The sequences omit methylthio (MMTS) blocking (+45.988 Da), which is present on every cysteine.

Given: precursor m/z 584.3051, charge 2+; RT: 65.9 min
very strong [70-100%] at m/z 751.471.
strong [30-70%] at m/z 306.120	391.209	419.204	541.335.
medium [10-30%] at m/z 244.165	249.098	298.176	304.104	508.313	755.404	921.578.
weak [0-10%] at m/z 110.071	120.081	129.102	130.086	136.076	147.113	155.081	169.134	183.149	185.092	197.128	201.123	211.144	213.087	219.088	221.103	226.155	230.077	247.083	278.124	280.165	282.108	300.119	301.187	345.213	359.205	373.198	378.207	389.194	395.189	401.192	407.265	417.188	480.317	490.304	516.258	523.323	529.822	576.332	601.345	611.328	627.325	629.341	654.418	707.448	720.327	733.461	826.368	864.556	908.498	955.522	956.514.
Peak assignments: y3 +PSR 359.205, y7 755.404, y7 2+ 378.207, y9 +SL 955.522, b2 +DP 213.087, b3 +S 300.119, b3-H2O 282.108, b4-H2O 395.189, a2 185.092
Putative peptide: DPSLPGLEPSR (confidence 0.90)
Calculated mass: 1166.5932 Da | Error: +2.1 ppm | Backbone bonds with an ion: 4 of 10 | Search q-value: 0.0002 | Observed mass: 1166.596 Da | Order taken from the database: D1-P2, P5-E8, P9-R11

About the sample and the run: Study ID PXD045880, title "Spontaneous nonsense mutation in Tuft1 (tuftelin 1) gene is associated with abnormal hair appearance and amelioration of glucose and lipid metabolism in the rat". Species sampled: Rattus norvegicus. Sample details: strain: BXH6 recombinant inbred; material: liver; genotype: Tuft1 nonsense mutant. Digestion protease: trypsin. These are HCD spectra acquired on Orbitrap Exploris 480.